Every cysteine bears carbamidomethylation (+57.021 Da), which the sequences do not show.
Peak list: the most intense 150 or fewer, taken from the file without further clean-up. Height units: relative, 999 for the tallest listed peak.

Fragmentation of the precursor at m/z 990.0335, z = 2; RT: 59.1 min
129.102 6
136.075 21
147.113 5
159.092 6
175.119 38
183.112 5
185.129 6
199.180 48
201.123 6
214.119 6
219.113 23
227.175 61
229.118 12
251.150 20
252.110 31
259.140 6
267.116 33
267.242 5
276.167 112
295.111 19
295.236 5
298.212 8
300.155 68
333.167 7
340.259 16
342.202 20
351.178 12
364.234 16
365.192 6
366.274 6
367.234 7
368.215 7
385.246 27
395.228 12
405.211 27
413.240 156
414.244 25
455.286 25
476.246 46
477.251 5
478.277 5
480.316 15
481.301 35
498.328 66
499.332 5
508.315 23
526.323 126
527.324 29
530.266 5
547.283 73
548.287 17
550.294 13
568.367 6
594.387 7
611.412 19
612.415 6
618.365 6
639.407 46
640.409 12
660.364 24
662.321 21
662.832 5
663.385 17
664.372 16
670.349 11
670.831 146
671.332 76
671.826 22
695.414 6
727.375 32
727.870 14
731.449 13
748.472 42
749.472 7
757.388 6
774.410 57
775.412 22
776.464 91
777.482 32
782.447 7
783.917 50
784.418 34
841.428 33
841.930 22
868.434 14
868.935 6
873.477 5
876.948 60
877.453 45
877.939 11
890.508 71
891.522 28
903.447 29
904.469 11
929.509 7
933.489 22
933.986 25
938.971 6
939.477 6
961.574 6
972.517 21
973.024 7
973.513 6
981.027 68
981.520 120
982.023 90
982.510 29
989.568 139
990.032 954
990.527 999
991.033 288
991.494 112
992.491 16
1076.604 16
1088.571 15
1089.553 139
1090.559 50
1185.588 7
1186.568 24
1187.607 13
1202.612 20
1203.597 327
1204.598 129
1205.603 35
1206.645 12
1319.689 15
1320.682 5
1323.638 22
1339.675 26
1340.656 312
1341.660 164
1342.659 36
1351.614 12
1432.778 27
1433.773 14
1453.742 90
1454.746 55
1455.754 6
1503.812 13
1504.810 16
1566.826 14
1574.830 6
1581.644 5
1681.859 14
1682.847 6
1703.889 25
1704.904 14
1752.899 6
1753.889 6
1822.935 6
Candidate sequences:
1. LLADLLHNVSQ[Deamidated]NIAAETR - 0.99
Mods: deamidation on Q11 | Calculated mass: 1978.0484 Da | Error: +2.1 ppm | Intensity explained: 87% | Backbone bonds with an ion: 16 of 17 | Protein: DNA fragmentation factor subunit beta (DFFB, O76075) | Observed mass: 1978.052 Da
Fragment ions: 175.119 y1; 185.129 internal LA; 199.180 a2; 201.123 internal DL-CO; 214.119 internal NV; 227.175 b2; 229.118 internal DL; 251.150 internal LH; 252.110 internal HN; 259.140 y2-NH3; 276.167 y2; 298.212 b3; 300.155 internal LAD; 342.202 internal DLL; 351.178 internal HNV; 364.234 internal LLH; 365.192 internal LHN; 385.246 a4; 395.228 b4-H2O; 405.211 y3; 413.240 b4; 414.244 b4 13C; 476.246 y4; 477.251 y4 13C; 478.277 internal LLHN; 498.328 a5; 499.332 a5 13C; 508.315 b5-H2O; 526.323 b5; 527.324 b5 13C; 547.283 y5; 548.287 y5 13C; 611.412 a6; 612.415 a6 13C; 639.407 b6; 640.409 b6 13C; 660.364 y6; 662.321 y12-NH3++; 670.831 y12++; 671.332 y12++ 13C; 727.375 y13++; 748.472 a7; 749.472 a7 13C; 757.388 y7-NH3; 774.410 y7; 775.412 y7 13C; 776.464 b7; 783.917 y14++; 784.418 y14++ 13C; 841.428 y15++; 841.930 y15++ 13C; 868.434 y16-NH3++; 868.935 y16-NH3++ 13C; 873.477 b8-NH3; 876.948 y16++; 877.453 y16++ 13C; 890.508 b8; 903.447 y8; 933.489 y17++; 933.986 y17++ 13C; 981.027 prec-H2O++; 981.520 prec-NH3++; 982.023 prec-NH3++ 13C; 990.032 prec++; 990.527 prec++ 13C; 991.033 prec++ 13C2; 1076.604 b10; 1089.553 y10; 1090.559 y10 13C; 1185.588 y11-H2O; 1186.568 y11-NH3; 1203.597 y11; 1204.598 y11 13C; 1205.603 y11 13C2; 1319.689 b12; 1320.682 b12 13C; 1323.638 y12-NH3; 1340.656 y12; 1341.660 y12 13C; 1342.659 y12 13C2; 1432.778 b13; 1433.773 b13 13C; 1453.742 y13; 1454.746 y13 13C; 1455.754 y13 13C2; 1503.812 b14; 1504.810 b14 13C; 1566.826 y14; 1681.859 y15; 1703.889 b16; 1704.904 b16 13C; 1752.899 y16; 1753.889 y16 13C

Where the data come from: The analysed material came from Homo sapiens. Digestion was done with trypsin. Method used for fragmentation: HCD.